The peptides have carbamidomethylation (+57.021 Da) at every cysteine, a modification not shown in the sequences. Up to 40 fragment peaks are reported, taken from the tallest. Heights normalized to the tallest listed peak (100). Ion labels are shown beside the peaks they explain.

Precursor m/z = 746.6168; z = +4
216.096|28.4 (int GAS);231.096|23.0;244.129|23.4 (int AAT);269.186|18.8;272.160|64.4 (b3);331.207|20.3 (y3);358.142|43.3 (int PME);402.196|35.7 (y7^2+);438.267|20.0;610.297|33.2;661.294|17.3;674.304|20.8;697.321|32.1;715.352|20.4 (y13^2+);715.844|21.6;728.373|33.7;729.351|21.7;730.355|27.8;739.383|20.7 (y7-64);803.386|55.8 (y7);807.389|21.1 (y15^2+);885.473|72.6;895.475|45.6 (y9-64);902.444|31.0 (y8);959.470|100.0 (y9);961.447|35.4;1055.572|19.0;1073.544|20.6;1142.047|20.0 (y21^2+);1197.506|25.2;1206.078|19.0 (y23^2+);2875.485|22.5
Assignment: SLAATEGASDEKPIPSPMELGVTM[+15.9949]SHGVR (prob. 90%)
Mods: oxidation on M24
Elemental formula: C125H207N35O45S2
Precursor mass error: -1.5 ppm
Bond coverage: 9 of 28
Neutral mass: 2982.438 Da
Residues the ladder does not order: S1-A3, A4-E6, G7-A8, S9-I14, P15-S16, P17-L20, T23-H26, G27-R29

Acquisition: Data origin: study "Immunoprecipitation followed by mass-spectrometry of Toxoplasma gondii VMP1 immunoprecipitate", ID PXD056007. Species: Toxoplasma gondii RH. Recorded for this sample: strain: RH TIR1; material: tachyzoites grown in human foreskin fibroblasts; genotype: VMP1 auxin-inducible degron, HA-tagged; treatment: no auxin (IAA); time: 48 h post-infection; extract: anti-HA immunoprecipitate. The proteins underwent trypsin digestion. Tandem mass spectra were obtained on Q Exactive HF by means of HCD fragmentation.